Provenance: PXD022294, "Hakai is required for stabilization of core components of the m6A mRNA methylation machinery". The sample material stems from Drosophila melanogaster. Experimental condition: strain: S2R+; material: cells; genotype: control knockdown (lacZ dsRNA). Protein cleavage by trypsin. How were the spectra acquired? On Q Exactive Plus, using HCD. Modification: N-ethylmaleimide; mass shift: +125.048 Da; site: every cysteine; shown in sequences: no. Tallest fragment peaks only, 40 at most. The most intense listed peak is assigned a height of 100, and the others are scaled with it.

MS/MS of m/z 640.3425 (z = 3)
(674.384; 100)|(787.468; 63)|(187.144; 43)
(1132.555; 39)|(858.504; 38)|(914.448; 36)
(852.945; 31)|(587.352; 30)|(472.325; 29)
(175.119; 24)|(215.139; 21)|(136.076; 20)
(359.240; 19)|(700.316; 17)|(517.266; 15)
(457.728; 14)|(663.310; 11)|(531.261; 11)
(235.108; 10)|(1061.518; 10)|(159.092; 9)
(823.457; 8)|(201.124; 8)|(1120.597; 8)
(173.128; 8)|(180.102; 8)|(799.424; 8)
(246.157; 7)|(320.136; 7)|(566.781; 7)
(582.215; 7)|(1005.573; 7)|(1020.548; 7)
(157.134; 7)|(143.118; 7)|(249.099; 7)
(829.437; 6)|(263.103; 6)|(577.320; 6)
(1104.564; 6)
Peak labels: imm(W) 159.09, internal-LS-CO 173.13, y1 175.12, a2 187.14, internal-LS 201.12, b2 215.14, internal-DF-CO 235.11, y2 246.16, internal-DF 263.10, y3 359.24, b7 2+ 457.73, y4 472.33, b8 2+ 531.26, b9 2+ 566.78, y5 587.35, y6 674.38, y7 787.47, b6 799.42, y14 2+ 852.95, y8 858.50, b7 914.45, y9 1005.57, b8 1061.52, a9 1104.56, y10 1120.60, b9 1132.56
Proposed peptide: TLNRWQDFALSDLIAR
Estimated confidence: 99%
Mass error: -0.2 ppm; Share of listed intensity explained: 82%; Bonds covered: 11 of 15; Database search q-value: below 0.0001; Protein match: Uncharacterized protein DmX (Rbcn-3A, Q24593); Order not fixed by the main ion series: T1-L2, N3-Q6